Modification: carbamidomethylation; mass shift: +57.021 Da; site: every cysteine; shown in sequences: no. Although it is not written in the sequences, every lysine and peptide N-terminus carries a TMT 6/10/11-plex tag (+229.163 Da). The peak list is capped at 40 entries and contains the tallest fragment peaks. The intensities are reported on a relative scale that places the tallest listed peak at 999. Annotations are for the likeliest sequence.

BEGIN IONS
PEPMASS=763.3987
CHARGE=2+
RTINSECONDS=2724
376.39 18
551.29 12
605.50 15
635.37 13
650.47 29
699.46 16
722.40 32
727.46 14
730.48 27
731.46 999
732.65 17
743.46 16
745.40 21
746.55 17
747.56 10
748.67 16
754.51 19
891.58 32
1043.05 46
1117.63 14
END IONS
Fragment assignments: 650.47 [b4+], 891.58 [b6+], 1117.63 [b8+], 745.40 [y6-H2O+]
Proposed peptide: TGYVLQPESM[+15.9949]R
Reliability: fairly high
Modifications: oxidation on M10
Chemical formula: C63[13C]4H109N16[15N]O21S
Calculated mass: 1524.7809 Da
Precursor error: +1.3 ppm
Explained intensity: 7%
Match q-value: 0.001
Protein: 1-phosphatidylinositol 4,5-bisphosphate phosphodiesterase gamma-2 (PLCG2, P16885)
Residues: 1034-1044

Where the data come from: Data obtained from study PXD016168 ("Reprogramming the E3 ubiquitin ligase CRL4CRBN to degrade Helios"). The biological material was derived from Homo sapiens. Experimental condition: run type: fraction series; strain: Jurkat; material: cells; health: T-cell acute lymphoblastic leukemia cell line; time: 4 hours; tmt channels: vehicle (DMSO) x3, ALV1 1 µM, ALV2 1 µM; fraction: 24. Proteins were proteolysed with trypsin. How were the spectra acquired? On Orbitrap Fusion Lumos, using CID. Low-resolution MS/MS; allow 0.5 m/z on fragment masses.